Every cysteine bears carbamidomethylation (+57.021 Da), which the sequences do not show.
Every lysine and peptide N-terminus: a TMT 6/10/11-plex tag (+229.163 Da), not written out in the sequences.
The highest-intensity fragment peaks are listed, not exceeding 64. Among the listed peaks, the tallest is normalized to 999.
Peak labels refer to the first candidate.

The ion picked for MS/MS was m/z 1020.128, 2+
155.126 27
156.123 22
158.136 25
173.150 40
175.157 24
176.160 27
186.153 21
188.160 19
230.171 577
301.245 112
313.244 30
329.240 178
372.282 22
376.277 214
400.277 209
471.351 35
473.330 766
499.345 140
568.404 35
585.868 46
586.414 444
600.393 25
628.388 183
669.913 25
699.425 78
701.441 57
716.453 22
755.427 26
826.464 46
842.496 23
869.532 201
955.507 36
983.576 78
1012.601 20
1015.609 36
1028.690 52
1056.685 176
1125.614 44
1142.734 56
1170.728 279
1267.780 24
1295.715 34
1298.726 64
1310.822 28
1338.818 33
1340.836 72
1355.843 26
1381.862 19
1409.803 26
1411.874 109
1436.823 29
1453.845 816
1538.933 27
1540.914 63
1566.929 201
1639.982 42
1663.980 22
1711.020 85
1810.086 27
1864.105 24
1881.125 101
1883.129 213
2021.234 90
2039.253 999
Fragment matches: 376.277 -> y1 +K, 473.330 -> y2 +P, 586.414 -> y3 +L, 701.441 -> y4 +D, 869.532 -> y6 +PA, 983.576 -> y7 +N, 1340.836 -> y8 +K, 1411.874 -> y9 +A, 1540.914 -> y10 +E, 1639.982 -> y11 +V, 1711.020 -> y12 +A, 329.240 -> b1 +V, 400.277 -> b2 +A, 499.345 -> b3 +V, 628.388 -> b4 +E, 699.425 -> b5 +A, 1056.685 -> b6 +K, 1170.728 -> b7 +N, 585.868 -> b7++, 1267.780 -> b8 +P, 1338.818 -> b9 +A, 669.913 -> b9++, 1453.845 -> b10 +D, 1566.929 -> b11 +L, 1663.980 -> b12 +P, 568.404 -> y3-H2O, 1436.823 -> b10-NH3, 301.245 -> a1, 372.282 -> a2, 471.351 -> a3, 600.393 -> a4, 1028.690 -> a6, 1142.734 -> a7, 1310.822 -> a9, 1538.933 -> a11, 2039.253 -> precursor, 230.171 -> whole tag
Rank 1: VAVEAKNPADLPK
Confidence: 99%
Modified residues: only the fixed ones | Calculated mass: 2038.2395 Da | Taxon: Homo sapiens | Observed mass: 2038.241 Da | Residues whose order the peaks leave open: none

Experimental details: Sample from Homo sapiens. Sample conditions: strain: iPSC line with NKX2-1 GFP and SFTPC tdTomato reporters; material: iPSC-derived alveolar epithelial type 2 cells; genotype: doxycycline-inducible KRAS G12D in AAVS1; extract: whole proteome; tmt mix: doxycycline vs vehicle. Cleaved with trypsin. Analysis was carried out on Q Exactive HF-X. Fragment m/z values are singly charged equivalents where a charge could be assigned, and as recorded otherwise.